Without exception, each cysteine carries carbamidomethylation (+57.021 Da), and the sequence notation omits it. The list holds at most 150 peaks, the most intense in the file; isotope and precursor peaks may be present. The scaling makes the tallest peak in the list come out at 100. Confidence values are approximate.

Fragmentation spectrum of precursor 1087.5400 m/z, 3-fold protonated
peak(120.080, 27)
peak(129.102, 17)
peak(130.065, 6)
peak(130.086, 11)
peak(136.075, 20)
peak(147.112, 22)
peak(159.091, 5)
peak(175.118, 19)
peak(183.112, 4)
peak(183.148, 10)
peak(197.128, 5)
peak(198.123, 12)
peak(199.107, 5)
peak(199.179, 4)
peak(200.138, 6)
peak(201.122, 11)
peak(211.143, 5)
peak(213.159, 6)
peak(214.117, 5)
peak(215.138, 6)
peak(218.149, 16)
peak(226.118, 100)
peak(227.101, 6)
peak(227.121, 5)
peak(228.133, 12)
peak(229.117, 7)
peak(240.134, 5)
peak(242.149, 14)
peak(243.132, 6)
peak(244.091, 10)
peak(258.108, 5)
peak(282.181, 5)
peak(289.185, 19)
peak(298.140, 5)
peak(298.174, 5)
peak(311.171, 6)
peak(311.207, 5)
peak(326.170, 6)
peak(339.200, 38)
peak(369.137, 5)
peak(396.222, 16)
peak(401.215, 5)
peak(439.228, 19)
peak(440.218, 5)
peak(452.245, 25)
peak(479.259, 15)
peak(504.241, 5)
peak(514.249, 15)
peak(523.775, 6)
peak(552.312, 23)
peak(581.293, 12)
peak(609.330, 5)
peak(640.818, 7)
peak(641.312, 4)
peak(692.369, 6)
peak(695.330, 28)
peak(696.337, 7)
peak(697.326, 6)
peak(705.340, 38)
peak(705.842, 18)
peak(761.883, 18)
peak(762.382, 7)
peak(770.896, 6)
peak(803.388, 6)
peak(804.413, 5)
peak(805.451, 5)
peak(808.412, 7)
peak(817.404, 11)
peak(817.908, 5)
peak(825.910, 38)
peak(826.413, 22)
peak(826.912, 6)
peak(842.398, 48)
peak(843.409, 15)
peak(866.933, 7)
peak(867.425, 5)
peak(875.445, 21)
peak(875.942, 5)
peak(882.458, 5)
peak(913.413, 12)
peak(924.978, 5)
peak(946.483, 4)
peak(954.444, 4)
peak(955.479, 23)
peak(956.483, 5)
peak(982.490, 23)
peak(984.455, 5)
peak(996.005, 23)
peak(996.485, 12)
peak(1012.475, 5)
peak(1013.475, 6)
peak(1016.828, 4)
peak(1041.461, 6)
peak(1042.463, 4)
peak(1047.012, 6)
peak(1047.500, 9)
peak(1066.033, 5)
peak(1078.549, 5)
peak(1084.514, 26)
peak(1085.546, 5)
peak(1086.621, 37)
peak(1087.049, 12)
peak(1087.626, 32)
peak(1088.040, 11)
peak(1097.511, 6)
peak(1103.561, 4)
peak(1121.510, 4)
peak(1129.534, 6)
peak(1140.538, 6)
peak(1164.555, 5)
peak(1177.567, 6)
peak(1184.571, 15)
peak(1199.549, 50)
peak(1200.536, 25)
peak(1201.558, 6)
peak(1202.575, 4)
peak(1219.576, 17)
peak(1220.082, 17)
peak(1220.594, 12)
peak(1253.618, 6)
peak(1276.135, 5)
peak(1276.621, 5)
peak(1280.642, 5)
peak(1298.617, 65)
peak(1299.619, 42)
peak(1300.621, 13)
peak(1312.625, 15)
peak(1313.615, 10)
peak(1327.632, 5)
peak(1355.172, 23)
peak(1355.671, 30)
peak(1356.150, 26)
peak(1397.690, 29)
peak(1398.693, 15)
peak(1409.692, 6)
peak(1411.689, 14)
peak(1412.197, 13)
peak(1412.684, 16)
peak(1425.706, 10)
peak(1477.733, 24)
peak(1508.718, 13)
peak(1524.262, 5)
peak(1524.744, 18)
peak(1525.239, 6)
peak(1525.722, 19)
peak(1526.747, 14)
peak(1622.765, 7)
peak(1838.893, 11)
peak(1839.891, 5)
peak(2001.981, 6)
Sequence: (+43.01)-GLPQLGTLGAGNHYAEIQVVDEIFNEYAAK
Conf.: secure
Formula: C146H222N38O47; Monoisotopic mass: 3259.6150 Da; Precursor mass error: -5.1 ppm; Cleavages seen: 23 of 29; From protein: RNA-splicing ligase RtcB homolog (RTCB, Q9Y3I0); Residues: 215-244; Species: Homo sapiens; Observed mass: 3259.598 Da
Matched peaks: imm. F 120.08, y1-H2O+ 129.10, y1-NH3+ 130.09, imm. Y 136.08, y1+ 147.11, int(LP-CO) 183.15, int(TL-H2O) 197.13, int(PQ-CO) 198.12, y2-H2O+ 200.14, y2-NH3+ 201.12, int(LP) 211.14, b2+ 214.12, int(TL) 215.14, y2+ 218.15, int(PQ) 226.12, int(PQ) isotope 227.12, int(QV) 228.13, int(QL) 242.15, int(EI) 243.13, int(NE) 244.09, y3+ 289.19, b3+ 311.17, int(LPQ) 339.20, int(PQLG) 396.22, b4+ 439.23, y4+ 452.25, int(EIFN) 504.24, b5+ 552.31, y5+ 581.29, b6+ 609.33, y11-H2O++ 640.82, b7-H2O+ 692.37, y6+ 695.33, y6+ isotope 696.34, b16-NH3++ 803.39, b8-H2O+ 805.45, y7+ 842.40, y7+ isotope 843.41, y15-H2O++ 875.45, y15-H2O++ isotope 875.94, y8+ 955.48, y8+ isotope 956.48, y9+ 1084.51, y10+ 1199.55, y22++ 1219.58, y22++ isotope 1220.08, y22++ 2nd isotope 1220.59, y23++ 1276.14, y11+ 1298.62, y11+ isotope 1299.62, y11+ 2nd isotope 1300.62, y25++ 1355.17, y25++ isotope 1355.67, y12+ 1397.69, y12+ isotope 1398.69, y26++ 1411.69, y26++ isotope 1412.20, b27-H2O++ 1477.73, y13-NH3+ 1508.72, y28++ 1524.26, y13+ 1525.72, b16+ 1622.77, y16+ 1838.89, y16+ isotope 1839.89, y17+ 2001.98

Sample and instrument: Organism(s): Homo sapiens. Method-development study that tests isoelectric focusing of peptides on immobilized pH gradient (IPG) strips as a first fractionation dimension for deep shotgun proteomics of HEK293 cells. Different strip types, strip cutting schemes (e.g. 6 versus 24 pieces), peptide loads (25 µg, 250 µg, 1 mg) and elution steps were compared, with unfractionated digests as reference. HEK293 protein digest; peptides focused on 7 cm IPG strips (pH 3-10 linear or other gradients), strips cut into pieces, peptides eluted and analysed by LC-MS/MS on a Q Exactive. Sample conditions: run type: fraction series; strain: HEK293; material: cells; dose: 1 mg peptide; fraction: 01. Digestion was done with trypsin. The data were collected using HCD fragmentation.